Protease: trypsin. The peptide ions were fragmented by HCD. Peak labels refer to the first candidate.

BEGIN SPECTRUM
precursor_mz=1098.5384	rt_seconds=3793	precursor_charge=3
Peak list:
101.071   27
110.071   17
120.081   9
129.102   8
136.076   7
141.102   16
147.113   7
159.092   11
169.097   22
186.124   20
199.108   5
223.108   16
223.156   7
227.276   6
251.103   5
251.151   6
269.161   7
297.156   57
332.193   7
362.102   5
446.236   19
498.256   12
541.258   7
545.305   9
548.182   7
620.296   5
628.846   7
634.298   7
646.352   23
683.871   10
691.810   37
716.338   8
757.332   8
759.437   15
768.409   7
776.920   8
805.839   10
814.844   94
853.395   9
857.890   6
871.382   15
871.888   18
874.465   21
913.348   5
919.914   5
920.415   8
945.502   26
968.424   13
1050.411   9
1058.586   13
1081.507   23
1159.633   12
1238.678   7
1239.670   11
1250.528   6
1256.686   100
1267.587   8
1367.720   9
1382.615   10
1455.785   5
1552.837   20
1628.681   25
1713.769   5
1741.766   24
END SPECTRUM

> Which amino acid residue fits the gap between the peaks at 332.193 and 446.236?
The residue mass of asparagine (N) is 114.043, which matches the gap of 114.043.

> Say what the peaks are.
| m/z | ion |
|---|---|
| 147.113 | y1 |
| 332.193 | y3 |
| 446.236 | y4 |
| 545.305 | y5 |
| 646.352 | y6 |
| 759.437 | y7 |
| 874.465 | y8 |
| 945.502 | y9 |
| 1058.586 | y10 |
| 1159.633 | y11 |
| 1256.686 | y12 |
| 628.846 | y12²⁺ |
| 1455.785 | y14 |
| 1552.837 | y15 |
| 776.920 | y15²⁺ |
| 251.103 | b2 |
| 716.338 | b6 |
| 853.395 | b7 |
| 968.424 | b8 |
| 1081.507 | b9 |
| 541.258 | b9²⁺ |
| 1267.587 | b10 |
| 634.298 | b10²⁺ |
| 1382.615 | b11 |
| 691.810 | b11²⁺ |
| 757.332 | b12²⁺ |
| 1628.681 | b13 |
| 814.844 | b13²⁺ |
| 1741.766 | b14 |
| 871.382 | b14²⁺ |
| 919.914 | b15²⁺ |
| 129.102 | y1-H2O |
| 1238.678 | y12-H2O |
| 1239.670 | y12-NH3 |
| 1367.720 | y13-NH3 |
| 683.871 | y13-H2O²⁺ |
| 768.409 | y15-NH3²⁺ |
| 805.839 | b13-H2O²⁺ |
| 223.108 | a2 |
| 1713.769 | a14 |
| 141.102 | internal-PA-CO |
| 169.097 | internal-PA |
| 199.108 | internal-PT |
| 297.156 | internal-PAQ |
| 362.102 | internal-DMD |
| 498.256 | internal-PTLAD |
| 548.182 | internal-WDMD |
| 101.071 | Q immonium |
| 110.071 | H immonium |
| 136.076 | Y immonium |
| 159.092 | W immonium |
| 871.888 | b14²⁺ isotope |
| 920.415 | b15²⁺ isotope |

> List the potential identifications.
SYQTVHHDLWDMDLPAQPTLADITVNGQK
Est. probability: 99%

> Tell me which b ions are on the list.
b2, b6, b7, b8, b9, b10, b11, b12, b13, b14 and b15.

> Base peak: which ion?
The identity of the m/z 1256.686 peak is y12: the last 12 residues (PTLADITVNGQK), charge 1+.

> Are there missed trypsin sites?
Missed cleavages: none.

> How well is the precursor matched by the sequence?
The calculated m/z comes out at 1098.5347, for an error of +3.4 ppm.